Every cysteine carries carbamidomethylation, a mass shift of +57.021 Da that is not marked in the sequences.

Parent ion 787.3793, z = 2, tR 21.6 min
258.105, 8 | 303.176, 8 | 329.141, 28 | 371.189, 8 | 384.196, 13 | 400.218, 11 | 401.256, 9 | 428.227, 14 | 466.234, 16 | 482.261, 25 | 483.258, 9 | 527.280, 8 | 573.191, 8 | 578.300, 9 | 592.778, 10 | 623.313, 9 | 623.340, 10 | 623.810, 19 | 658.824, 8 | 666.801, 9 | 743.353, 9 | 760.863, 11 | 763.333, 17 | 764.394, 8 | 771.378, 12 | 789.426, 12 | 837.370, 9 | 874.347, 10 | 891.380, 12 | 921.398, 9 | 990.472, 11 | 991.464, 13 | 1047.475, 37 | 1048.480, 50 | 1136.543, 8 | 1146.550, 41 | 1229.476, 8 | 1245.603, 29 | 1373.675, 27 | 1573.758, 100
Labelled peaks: 258.105 [b3]; 303.176 [y2]; 329.141 [b4]; 466.234 [y3]; 527.280 [b6]; 623.313 [y10^2]; 658.824 [y11^2]; 743.353 [y13-17^2]; 763.333 [y5]; 874.347 [y6-17]; 891.380 [y6]; 990.472 [y7]; 1047.475 [y8]; 1146.550 [y9]; 1245.603 [y10]; 1373.675 [y12]
Peptide candidates: {"AEGAVVGVQCHYQR": "99%"}
Modifications: only the fixed ones
Formula: C66H104N22O21S
Monoisotopic mass: 1572.7467 Da
Cleavages seen: 10 of 13
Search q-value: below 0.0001
Precursor neutral mass: 1572.744 Da
Residues whose order the peaks leave open: A1-E2, C10-H11, Q13-R14

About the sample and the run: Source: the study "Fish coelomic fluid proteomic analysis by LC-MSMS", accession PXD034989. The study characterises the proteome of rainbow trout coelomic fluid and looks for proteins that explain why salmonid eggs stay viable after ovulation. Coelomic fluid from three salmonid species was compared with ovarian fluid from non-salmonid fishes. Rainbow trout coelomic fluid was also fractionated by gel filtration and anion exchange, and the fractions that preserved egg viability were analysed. Enzyme used for proteolysis: trypsin. Tandem mass spectra were obtained on timsTOF Pro.